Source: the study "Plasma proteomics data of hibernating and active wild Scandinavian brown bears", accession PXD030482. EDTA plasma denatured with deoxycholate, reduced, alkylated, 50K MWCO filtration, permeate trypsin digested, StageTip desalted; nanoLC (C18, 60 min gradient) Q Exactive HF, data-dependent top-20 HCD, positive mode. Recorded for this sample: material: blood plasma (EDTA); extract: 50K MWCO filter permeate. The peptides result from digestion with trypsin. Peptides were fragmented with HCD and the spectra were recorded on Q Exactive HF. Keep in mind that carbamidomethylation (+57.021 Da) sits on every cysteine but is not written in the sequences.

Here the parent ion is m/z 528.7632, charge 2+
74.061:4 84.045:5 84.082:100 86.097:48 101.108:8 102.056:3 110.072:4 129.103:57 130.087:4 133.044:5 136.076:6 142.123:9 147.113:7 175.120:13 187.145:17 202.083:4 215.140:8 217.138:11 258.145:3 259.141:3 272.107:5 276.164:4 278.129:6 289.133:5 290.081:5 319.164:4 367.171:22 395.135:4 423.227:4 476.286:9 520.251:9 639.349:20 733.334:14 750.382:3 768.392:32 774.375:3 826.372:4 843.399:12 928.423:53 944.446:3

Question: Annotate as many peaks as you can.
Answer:
m/z 175.120: y1
m/z 476.286: y4
m/z 639.349: y5
m/z 768.392: y6
m/z 928.423: y7
m/z 289.133: b2
m/z 259.141: y2-NH3
m/z 750.382: y6-H2O
m/z 272.107: b2-NH3
m/z 101.108: a1
m/z 520.251: prec-NH3++
m/z 187.145: int. LT-CO
m/z 215.140: int. LT
m/z 290.081: int. CE
m/z 74.061: immonium T
m/z 84.045: immonium E-H2O
m/z 84.082: immonium K-NH3
m/z 86.097: immonium L/I
m/z 102.056: immonium E
m/z 133.044: immonium C(cam)
m/z 136.076: immonium Y

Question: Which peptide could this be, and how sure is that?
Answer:
1. KCEYSLTR: confident, 99%

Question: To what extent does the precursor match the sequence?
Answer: Since the calculated m/z is 528.7608, the error works out to +4.6 ppm.

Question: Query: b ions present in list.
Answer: b2.

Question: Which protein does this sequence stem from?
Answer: Complement factor H (A0A452QFT4, Ursus americanus), residues 752 to 759 (shared; other genes: 10).

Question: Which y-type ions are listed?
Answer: y1, y4, y5, y6 and y7.